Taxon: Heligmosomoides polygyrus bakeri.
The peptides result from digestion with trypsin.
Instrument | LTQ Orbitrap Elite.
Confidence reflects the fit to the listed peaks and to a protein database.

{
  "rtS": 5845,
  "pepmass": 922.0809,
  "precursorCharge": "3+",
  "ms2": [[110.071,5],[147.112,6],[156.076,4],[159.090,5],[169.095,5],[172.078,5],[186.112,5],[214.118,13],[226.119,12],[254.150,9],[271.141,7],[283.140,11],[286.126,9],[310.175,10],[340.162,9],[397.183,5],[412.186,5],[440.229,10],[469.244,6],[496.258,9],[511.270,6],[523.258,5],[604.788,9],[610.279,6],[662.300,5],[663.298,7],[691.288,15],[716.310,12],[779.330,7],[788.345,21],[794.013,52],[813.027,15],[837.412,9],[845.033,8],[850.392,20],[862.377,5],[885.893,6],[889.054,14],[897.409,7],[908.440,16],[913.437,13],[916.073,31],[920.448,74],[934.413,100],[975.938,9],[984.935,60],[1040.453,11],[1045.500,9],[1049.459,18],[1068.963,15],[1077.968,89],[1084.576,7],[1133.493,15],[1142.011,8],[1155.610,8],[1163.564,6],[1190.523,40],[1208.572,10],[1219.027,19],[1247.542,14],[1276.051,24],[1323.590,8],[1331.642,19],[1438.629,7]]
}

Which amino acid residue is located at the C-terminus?
The residue is lysine (K).

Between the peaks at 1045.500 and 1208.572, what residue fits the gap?
The two peaks differ by 163.072; this matches tyrosine (Y), residue mass 163.063.

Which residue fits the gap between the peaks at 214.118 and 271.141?
Gap of 57.023 observed, consistent with residue mass 57.021 for glycine (G).

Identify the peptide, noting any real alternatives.
  VNGGGPQGETPANFDDYHAFGHWYK: 99%

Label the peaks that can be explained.
- 147.112: y1
- 310.175: y2
- 496.258: y3
- 837.412: y6
- 908.440: y7
- 1045.500: y8
- 523.258: y8^2
- 1208.572: y9
- 604.788: y9^2
- 1323.590: y10
- 662.300: y10^2
- 1438.629: y11
- 885.893: y14^2
- 934.413: y15^2
- 984.935: y16^2
- 1049.459: y17^2
- 1077.968: y18^2
- 1142.011: y19^2
- 1190.523: y20^2
- 1219.027: y21^2
- 1247.542: y22^2
- 1276.051: y23^2
- 889.054: y24^3
- 214.118: b2
- 271.141: b3
- 897.409: b10
- 975.938: y16-18^2
- 1040.453: y17-18^2
- 1068.963: y18-18^2
- 1133.493: y19-17^2
- 779.330: b9-17
- 916.073: precursor-18^3
- 169.095: internal-PA
- 226.119: internal-PQ
- 283.140: internal-GPQ
- 340.162: internal-GGPQ
- 610.279: internal-PQGETP
- 110.071: immonium H
- 159.090: immonium W